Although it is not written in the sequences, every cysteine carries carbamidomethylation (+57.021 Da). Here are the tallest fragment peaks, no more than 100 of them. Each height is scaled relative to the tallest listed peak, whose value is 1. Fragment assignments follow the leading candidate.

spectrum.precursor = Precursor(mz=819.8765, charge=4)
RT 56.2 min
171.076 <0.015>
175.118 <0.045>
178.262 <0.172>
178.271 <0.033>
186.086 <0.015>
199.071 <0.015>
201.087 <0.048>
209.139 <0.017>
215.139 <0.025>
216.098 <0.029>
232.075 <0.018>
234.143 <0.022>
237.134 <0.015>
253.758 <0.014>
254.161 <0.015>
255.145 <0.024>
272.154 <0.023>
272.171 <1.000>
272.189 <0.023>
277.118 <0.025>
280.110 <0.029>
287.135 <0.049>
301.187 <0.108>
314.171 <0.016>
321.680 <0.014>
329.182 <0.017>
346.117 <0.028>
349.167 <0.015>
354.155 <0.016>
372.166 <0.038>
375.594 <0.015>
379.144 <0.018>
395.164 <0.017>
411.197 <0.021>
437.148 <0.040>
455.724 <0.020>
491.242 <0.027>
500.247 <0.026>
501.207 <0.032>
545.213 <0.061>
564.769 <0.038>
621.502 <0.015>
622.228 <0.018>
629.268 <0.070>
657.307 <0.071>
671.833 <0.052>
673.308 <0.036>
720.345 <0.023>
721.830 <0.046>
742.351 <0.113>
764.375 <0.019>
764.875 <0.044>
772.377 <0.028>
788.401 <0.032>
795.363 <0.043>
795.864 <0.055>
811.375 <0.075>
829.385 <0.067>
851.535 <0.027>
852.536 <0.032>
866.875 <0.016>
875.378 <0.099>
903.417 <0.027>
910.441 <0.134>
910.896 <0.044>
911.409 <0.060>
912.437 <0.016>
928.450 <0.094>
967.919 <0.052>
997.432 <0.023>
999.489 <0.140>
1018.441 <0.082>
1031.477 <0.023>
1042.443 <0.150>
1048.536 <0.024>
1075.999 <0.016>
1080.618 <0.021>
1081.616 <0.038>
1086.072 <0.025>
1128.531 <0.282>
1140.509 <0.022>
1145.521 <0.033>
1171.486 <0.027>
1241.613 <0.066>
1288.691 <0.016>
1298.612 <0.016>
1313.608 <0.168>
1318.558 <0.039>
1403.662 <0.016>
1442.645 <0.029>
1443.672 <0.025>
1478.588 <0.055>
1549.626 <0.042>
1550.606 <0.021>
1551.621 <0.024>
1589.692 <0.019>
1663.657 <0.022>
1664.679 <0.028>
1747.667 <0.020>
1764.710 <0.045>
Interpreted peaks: y1+ (175.118), internal NA (186.086), internal AE (201.087), internal IT (215.139), internal TN (216.098), internal AC (232.075), y2-H2O+ (254.161), y2-NH3+ (255.145), y2+ (272.171), internal FE (277.118), internal TNA (287.135), internal AEI (314.171), internal QLS (329.182), internal NAC (346.117), b3-H2O+ (354.155), b3+ (372.166), internal ACF (379.144), internal HEQ (395.164), internal PANQ (411.197), internal CFE (437.148), b8-H2O++ (455.724), b9-H2O++ (491.242), b9++ (500.247), b4+ (501.207), b10++ (564.769), b5+ (629.268), y5+ (657.307), b12++ (671.833), b13-NH3++ (720.345), y12++ (721.830), b6+ (742.351), b14++ (764.375), y13++ (795.363), y13++ iso1 (795.864), b7-H2O+ (811.375), b7+ (829.385), y14++ (875.378), y7+ (903.417), b8-H2O+ (910.441), y15++ (910.896), b8+ (928.450), y16++ (967.919), b9+ (999.489), y17++ (1018.441), y8+ (1031.477), b10+ (1128.531), y9+ (1145.521), b11+ (1241.613), y11+ (1313.608), y12+ (1442.645)
Peptide call: AYHEQLSVAEITNACFEPANQM(ox)VKCD(-h2o)PR
Confidence: moderate, 80%
Not ruled out: another sequence or form (very weak, 20%)
Observed mass: 3275.477 Da

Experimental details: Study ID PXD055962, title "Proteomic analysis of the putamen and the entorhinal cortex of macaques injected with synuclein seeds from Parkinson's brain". Sample details: organism: Papio (baboon). Digestion: trypsin. Data were collected with HCD fragmentation on Orbitrap Fusion Lumos.